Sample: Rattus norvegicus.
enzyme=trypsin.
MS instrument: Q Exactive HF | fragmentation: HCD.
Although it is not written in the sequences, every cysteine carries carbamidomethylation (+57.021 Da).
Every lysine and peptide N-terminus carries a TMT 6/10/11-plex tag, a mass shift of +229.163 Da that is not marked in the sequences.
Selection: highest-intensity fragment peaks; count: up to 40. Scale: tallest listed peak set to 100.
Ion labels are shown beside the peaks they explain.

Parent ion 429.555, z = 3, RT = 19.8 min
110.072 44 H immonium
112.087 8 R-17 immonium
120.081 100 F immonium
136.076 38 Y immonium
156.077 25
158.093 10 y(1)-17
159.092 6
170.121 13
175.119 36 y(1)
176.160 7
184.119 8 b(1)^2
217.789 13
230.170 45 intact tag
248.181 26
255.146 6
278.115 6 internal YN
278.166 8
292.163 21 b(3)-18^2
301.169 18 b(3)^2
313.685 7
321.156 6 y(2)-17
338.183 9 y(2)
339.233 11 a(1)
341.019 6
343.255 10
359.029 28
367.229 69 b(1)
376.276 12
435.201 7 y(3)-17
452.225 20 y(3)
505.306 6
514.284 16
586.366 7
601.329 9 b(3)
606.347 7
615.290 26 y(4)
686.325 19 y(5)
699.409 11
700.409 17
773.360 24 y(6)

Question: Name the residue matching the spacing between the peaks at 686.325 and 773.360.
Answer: gap=87.035; residue=serine (S); residue mass=87.032

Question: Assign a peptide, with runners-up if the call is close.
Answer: HFSAYNYR (0.99)

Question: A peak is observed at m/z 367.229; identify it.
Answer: m/z 367.229 is b(1): the first residue (H), charge 1+.